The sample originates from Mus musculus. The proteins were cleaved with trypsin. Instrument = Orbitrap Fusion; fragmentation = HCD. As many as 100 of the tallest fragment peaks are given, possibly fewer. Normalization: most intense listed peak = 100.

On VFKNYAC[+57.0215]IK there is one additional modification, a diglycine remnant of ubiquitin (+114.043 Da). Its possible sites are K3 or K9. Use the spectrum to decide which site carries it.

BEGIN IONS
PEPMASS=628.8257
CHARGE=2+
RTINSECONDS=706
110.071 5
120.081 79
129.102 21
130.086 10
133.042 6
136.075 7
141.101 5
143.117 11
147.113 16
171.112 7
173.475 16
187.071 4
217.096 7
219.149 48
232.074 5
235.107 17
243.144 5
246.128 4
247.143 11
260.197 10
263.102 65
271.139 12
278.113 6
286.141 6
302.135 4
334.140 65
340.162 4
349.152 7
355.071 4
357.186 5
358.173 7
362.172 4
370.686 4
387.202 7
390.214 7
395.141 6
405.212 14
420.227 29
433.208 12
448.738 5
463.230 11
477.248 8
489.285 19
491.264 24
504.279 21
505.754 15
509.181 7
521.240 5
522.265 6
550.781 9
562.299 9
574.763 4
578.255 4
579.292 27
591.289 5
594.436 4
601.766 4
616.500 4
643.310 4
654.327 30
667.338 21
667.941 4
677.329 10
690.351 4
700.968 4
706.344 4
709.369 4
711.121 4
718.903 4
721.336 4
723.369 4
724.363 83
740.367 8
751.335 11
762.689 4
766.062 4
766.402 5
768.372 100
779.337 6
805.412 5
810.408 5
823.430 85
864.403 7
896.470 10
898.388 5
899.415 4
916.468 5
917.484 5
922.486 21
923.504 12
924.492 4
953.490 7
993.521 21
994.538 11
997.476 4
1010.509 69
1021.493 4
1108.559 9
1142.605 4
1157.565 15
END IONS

The fragment evidence, y3 at 420.227, y4 at 491.264 and y5 at 654.327, agrees with K3 but not with K9. The site turns out to be K3: VFK[+114.0429]NYAC[+57.0215]IK.

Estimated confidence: very high
Labelled peaks:
  768.372 y6
  120.081 Imm-F
  1010.509 y7
  219.149 a2
  654.327 y5
  420.227 y3
  579.292 y8^2+
  491.264 y4
  129.102 y1-H2O
  489.285 b3
  147.113 y1
  1157.565 y8
  505.754 y7^2+
  247.143 b2
  751.335 y6-NH3
  260.197 y2
  130.086 y1-NH3
  509.181 int(NYAC[+57.0215])
  349.152 int(NYA)
  136.075 Imm-Y
  395.141 int(YAC[+57.0215])
  133.042 Imm-C(cam)
  591.289 int(K[+114.0429]NYA)